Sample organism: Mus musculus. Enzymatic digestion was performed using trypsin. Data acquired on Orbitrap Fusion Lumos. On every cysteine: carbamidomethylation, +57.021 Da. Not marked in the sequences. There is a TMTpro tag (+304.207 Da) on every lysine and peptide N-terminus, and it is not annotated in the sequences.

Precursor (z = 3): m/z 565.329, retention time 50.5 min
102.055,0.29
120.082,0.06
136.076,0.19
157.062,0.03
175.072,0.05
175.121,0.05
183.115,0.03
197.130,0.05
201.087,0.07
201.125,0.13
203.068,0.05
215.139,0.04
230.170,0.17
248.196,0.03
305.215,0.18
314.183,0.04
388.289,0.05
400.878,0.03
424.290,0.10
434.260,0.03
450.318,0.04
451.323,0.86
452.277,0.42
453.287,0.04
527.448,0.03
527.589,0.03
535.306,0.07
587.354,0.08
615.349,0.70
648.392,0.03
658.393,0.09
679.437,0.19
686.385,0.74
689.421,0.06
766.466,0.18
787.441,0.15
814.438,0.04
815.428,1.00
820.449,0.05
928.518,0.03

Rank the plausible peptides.
FYAELSDLK, 0.99

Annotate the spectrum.
102.055 (E immonium), 120.082 (F immonium), 136.076 (Y immonium), 175.072 (internal SD-CO), 183.115 (internal LS-H2O), 201.087 (internal AE), 201.125 (internal LS), 203.068 (internal SD), 305.215 (whole tag), 424.290 (a1), 451.323 (y1), 587.354 (a2), 615.349 (b2), 658.393 (a3), 679.437 (y3), 686.385 (b3), 766.466 (y4), 815.428 (b4), 928.518 (b5)